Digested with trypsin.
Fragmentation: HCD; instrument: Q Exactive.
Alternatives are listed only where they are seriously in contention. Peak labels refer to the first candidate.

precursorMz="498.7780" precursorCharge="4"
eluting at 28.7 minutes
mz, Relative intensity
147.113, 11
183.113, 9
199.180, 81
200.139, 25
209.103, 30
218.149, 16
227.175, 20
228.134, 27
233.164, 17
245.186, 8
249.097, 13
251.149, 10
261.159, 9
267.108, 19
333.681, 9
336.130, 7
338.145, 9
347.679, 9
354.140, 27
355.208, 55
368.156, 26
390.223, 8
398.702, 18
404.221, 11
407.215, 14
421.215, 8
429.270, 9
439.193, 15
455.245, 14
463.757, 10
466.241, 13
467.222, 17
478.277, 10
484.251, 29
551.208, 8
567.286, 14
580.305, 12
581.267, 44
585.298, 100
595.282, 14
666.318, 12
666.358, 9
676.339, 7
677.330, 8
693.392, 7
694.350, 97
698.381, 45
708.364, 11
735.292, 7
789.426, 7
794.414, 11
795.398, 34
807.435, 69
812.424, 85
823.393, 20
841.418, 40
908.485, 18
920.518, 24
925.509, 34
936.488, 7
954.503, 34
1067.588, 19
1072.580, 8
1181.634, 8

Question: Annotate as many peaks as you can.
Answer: 147.11 [y1]; 218.15 [y2]; 355.21 [y3]; 484.25 [y4]; 585.30 [y5]; 698.38 [y6]; 812.42 [y7]; 925.51 [y8]; 1072.58 [y9]; 227.18 [b2]; 580.31 [b5]; 693.39 [b6]; 807.44 [b7]; 404.22 [b7^2]; 920.52 [b8]; 1067.59 [b9]; 200.14 [y2-H2O]; 466.24 [y4-H2O]; 467.22 [y4-NH3]; 567.29 [y5-H2O]; 794.41 [y7-H2O]; 795.40 [y7-NH3]; 908.49 [y8-NH3]; 789.43 [b7-H2O]; 199.18 [a2]; 209.10 [internal HA]; 228.13 [internal LN]; 233.16 [internal LF-CO]; 249.10 [internal EH-H2O]; 251.15 [internal HL]; 261.16 [internal LF]; 267.11 [internal EH]; 336.13 [internal SEH-H2O]; 338.15 [internal EHA]; 354.14 [internal SEH]; 368.16 [internal TEH]; 439.19 [internal TEHA]; 478.28 [internal HLNL]

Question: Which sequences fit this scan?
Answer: ILSEHLNLFINLTEHAK
P(correct): 99%

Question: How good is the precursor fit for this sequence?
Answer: The error is -0.6 ppm, given a calculated m/z of 498.7783.

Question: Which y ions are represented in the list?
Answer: y1, y2, y3, y4, y5, y6, y7, y8 and y9.

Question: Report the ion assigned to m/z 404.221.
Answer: The ion b7^2 accounts for m/z 404.221: the first 7 residues (ILSEHLN), charge 2+.

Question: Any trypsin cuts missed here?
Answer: None were missed.